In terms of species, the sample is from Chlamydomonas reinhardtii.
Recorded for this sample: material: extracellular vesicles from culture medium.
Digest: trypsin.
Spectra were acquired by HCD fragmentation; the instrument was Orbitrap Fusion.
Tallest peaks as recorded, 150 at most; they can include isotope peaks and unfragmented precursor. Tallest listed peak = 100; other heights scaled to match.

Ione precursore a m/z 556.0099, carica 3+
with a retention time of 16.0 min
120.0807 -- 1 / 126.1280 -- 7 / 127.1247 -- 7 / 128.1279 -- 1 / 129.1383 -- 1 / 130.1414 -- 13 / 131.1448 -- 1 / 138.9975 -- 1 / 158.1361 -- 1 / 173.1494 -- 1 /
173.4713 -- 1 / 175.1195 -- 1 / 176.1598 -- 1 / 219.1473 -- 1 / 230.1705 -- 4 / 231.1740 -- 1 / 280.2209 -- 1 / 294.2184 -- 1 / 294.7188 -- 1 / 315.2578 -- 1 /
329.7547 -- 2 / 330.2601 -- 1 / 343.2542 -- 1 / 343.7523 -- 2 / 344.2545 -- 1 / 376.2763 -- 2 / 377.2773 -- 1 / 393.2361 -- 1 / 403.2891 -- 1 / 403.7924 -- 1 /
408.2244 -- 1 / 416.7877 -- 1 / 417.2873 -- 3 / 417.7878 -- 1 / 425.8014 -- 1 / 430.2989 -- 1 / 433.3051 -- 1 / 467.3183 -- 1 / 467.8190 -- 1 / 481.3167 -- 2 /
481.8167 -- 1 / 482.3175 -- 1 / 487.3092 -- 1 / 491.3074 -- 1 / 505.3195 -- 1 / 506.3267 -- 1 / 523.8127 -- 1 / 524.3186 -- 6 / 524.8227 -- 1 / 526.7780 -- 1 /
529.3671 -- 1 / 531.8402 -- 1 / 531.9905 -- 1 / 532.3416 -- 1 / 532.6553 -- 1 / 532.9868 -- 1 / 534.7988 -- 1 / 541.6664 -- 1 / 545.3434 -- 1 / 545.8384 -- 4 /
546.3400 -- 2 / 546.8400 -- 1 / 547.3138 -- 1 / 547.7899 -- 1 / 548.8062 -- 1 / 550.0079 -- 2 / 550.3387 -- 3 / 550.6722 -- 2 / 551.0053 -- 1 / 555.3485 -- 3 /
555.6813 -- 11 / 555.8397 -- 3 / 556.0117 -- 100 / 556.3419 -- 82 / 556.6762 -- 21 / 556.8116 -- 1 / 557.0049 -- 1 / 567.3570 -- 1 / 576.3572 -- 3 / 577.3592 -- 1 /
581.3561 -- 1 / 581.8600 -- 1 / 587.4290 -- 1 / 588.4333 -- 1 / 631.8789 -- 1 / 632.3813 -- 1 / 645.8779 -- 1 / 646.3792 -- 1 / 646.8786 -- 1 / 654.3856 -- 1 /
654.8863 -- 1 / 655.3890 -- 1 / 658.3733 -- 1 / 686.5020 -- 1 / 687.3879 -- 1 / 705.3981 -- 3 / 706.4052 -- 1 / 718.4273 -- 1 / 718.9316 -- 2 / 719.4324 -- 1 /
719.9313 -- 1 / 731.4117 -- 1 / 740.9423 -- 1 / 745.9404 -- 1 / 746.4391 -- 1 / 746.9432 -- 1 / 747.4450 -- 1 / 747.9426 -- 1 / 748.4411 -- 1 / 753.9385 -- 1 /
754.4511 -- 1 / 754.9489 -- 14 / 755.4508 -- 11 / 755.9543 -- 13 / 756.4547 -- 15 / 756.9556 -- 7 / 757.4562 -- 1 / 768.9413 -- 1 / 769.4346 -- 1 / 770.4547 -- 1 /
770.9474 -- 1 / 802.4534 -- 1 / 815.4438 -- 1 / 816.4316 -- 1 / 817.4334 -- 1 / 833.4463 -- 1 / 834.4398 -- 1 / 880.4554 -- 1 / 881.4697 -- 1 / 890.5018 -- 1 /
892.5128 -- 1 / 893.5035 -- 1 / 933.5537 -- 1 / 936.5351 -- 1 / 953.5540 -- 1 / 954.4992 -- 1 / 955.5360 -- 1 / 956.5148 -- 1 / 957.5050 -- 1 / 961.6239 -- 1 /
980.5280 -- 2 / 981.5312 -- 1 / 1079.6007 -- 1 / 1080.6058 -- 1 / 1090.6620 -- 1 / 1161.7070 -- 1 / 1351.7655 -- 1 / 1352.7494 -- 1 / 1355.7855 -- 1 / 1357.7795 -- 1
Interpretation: (+229.16)-K(+229.16)VFQEAEK(+229.16) (almost certain)
Elemental formula: C68[13C]12H131N14[15N]3O20
Mass error: +0.5 ppm
Protein match: Uncharacterized protein (CHLRE_06g269950v5, A8HW56)
Residues: 295-302
Precursor neutral mass: 1665.008 Da
Residues whose order the peaks leave open: none
Fragment annotation: 120.0807 is imm F; 126.1280 is tag reporter; 127.1247 is tag reporter; 128.1279 is tag reporter; 129.1383 is tag reporter; 130.1414 is tag reporter; 131.1448 is tag reporter; 230.1705 is cleaved tag; 231.1740 is cleaved tag M+1; 294.2184 is b1++; 294.7188 is b1++ M+1; 343.7523 is b2++; 344.2545 is b2++ M+1; 376.2763 is y1+; 377.2773 is y1+ M+1; 408.2244 is y5-H2O++; 417.2873 is b3++; 417.7878 is b3++ M+1; 481.3167 is b4++; 481.8167 is b4++ M+1; 482.3175 is b4++ M+2; 487.3092 is y2-H2O+; 505.3195 is y2+; 506.3267 is y2+ M+1; 545.8384 is b5++; 546.3400 is b5++ M+1; 546.8400 is b5++ M+2; 550.0079 is precursor-H2O+++; 550.3387 is precursor-NH3+++; 550.6722 is precursor-NH3+++ M+1; 551.0053 is precursor-NH3+++ M+2; 556.0117 is precursor+++; 556.3419 is precursor+++ M+1; 556.6762 is precursor+++ M+2; 576.3572 is y3+; 577.3592 is y3+ M+1; 581.3561 is b6++; 581.8600 is b6++ M+1; 587.4290 is b1+; 588.4333 is b1+ M+1; 645.8779 is b7++; 646.3792 is b7++ M+1; 646.8786 is b7++ M+2; 686.5020 is b2+; 687.3879 is y4-H2O+; 705.3981 is y4+; 706.4052 is y4+ M+1; 815.4438 is y5-H2O+; 816.4316 is y5-NH3+; 817.4334 is y5-NH3+ M+1; 961.6239 is b4+; 980.5280 is y6+; 981.5312 is y6+ M+1; 1079.6007 is y7+; 1080.6058 is y7+ M+1; 1090.6620 is b5+; 1161.7070 is b6+